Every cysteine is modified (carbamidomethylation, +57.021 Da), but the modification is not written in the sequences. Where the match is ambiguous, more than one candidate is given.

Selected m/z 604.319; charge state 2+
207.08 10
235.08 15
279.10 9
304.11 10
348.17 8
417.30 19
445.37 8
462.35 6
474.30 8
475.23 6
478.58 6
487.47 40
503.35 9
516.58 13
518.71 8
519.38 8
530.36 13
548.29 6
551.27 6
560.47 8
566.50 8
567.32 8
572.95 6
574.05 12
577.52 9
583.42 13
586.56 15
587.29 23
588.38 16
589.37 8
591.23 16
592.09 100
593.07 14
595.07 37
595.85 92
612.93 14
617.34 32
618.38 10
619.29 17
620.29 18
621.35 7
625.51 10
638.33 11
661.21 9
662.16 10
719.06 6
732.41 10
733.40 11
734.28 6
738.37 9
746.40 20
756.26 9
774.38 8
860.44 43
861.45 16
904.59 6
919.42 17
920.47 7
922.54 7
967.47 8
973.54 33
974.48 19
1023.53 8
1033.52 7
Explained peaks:
* 207.08 = a2
* 235.08 = b2
* 304.11 = y2
* 348.17 = b3
* 417.30 = y3
* 462.35 = b4
* 487.47 = y8++
* 530.36 = y4
* 591.23 = b5
* 595.07 = prec-H2O++
* 617.34 = y5
* 618.38 = y5 13C
* 661.21 = b6-NH3
* 746.40 = y6
* 774.38 = b7-NH3
* 860.44 = y7
* 861.45 = y7 13C
* 904.59 = b8
* 973.54 = y8
* 974.48 = y8 13C
* 1033.52 = b9
Suggested sequence: SFLNESLLER - 99%
Modified residues: none
Molecular formula: C53H86N14O18
Intensity explained: 38%
Taxon: Ceratopteris richardii
Measured neutral mass: 1206.623 Da
Order not shown by the fragments: S1-F2

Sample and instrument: Sample source (organism): Ceratopteris richardii. Proteolysis was carried out with trypsin. The instrument was Orbitrap Fusion. Fragment masses are of low resolution, good to about 0.5 m/z.